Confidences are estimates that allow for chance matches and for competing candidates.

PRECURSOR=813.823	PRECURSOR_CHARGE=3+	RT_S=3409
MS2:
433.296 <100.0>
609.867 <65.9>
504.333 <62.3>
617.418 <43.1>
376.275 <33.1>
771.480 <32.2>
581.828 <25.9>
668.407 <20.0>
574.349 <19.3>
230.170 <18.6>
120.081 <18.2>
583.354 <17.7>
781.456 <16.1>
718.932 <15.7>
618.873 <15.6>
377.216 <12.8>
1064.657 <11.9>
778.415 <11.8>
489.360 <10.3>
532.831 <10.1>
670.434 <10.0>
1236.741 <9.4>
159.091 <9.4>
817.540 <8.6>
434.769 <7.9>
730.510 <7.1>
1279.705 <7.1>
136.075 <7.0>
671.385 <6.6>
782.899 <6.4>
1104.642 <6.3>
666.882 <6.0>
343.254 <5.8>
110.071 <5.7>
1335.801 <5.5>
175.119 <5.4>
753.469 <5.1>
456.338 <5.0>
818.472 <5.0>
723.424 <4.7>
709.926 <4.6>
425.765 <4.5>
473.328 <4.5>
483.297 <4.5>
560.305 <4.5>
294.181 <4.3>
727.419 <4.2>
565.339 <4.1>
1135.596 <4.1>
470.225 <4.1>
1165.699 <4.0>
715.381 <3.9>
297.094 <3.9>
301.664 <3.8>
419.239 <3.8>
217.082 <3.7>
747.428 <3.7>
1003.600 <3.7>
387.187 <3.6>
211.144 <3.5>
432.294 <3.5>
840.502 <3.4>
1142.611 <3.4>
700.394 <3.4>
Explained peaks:
y1 +K[+229.1629]: 376.28
y2 +G: 433.30
y3 +A: 504.33
y4 +I: 617.42
y6 +SL: 817.54
y8 +DA: 1003.60
y9 +T: 1104.64
b1 +[+229.1629]-I: 343.25
b2 +I: 456.34
b4 +VD: 670.43
b5 +T: 771.48
b8 +PPV: 1064.66
b9 +T: 1165.70
b10 +A: 1236.74
b11 +V: 1335.80
b5-H2O: 753.47
DT internal: 217.08
PPV internal: 294.18
AVTD internal: 387.19
cleaved tag: 230.17
Leading candidate: [+229.1629]-IIVDTPPVTAVTDASLIAGK[+229.1629]
Estimated confidence: near certain
Mods: a TMT 6/10/11-plex tag on the N-terminus and a TMT 6/10/11-plex tag on K20
Share of listed intensity explained: 48%
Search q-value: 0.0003
Observed mass: 2438.447 Da

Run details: This one is from Oceanidesulfovibrio marinus. Sample details: run type: fraction series; strain: CS1; material: cells. Protease used: trypsin. Precursors were fragmented using HCD; instrument: Q Exactive Plus.